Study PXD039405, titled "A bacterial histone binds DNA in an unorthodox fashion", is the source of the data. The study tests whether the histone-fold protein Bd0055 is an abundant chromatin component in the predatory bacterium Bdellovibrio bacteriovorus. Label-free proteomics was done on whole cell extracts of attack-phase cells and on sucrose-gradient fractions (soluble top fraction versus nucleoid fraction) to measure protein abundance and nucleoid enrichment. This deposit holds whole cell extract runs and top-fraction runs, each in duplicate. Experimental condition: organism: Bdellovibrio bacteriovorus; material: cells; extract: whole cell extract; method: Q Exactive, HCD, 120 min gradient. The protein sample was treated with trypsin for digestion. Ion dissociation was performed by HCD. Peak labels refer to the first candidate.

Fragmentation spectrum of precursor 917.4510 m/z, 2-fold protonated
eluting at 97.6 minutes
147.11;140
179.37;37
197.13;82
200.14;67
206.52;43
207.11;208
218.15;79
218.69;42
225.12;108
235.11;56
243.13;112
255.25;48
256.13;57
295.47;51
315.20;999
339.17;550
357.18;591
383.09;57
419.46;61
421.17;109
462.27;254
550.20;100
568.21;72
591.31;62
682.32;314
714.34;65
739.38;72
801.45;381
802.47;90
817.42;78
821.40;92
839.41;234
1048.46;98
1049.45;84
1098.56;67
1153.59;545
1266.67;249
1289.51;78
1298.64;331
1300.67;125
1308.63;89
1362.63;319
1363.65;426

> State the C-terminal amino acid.
K, lysine.

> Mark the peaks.
147.11  y1
218.15  y2
315.20  y3
462.27  y4
591.31  y5
801.45  y7
1153.59  y11
1266.67  y12
421.17  b4
568.21  b5
200.14  y2-H2O
550.20  b5-H2O

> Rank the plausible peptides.
1) GDFTM(ox)IGGTHPIEFPAK | 90%

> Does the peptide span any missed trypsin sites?
No site was missed.

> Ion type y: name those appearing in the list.
y1, y2, y3, y4, y5, y7, y11 and y12.

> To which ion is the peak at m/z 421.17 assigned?
You are looking at b4 at m/z 421.17, which corresponds to the first 4 residues (GDFT), charge 1+.

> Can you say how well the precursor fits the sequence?
Calculation gives m/z 917.4456, hence an error of +5.8 ppm.